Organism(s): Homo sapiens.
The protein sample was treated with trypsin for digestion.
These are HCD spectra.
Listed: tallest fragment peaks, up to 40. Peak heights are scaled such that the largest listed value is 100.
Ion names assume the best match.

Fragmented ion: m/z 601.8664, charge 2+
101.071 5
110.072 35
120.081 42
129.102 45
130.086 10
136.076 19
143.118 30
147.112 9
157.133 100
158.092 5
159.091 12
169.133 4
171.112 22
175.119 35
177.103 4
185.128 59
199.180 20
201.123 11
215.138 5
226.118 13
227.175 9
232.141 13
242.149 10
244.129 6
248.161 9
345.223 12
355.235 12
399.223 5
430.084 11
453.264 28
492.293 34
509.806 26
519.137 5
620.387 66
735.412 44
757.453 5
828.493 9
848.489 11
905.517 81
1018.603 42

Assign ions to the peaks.
175.119 is y(1)+, 232.141 is y(2)+, 345.223 is y(3)+, 492.293 is y(4)+, 620.387 is y(5)+, 735.412 is y(6)+, 905.517 is y(8)+, 453.264 is y(8)++, 1018.603 is y(9)+, 509.806 is y(9)++, 185.128 is b(2)+, 355.235 is b(4)+, 158.092 is y(1)-NH3+, 157.133 is a(2)+, 143.118 is int(LG-CO), 171.112 is int(LG), 199.180 is int(LL-CO), 227.175 is int(LL), 244.129 is int(DK), 399.223 is int(LGLD), 120.081 is imm F

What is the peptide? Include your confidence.
ALLGLDKFLGR, 0.99

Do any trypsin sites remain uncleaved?
1 missed, following K7.

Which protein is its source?
Rab11 family-interacting protein 1 (RAB11FIP1, Q6WKZ4), residues 96 to 106.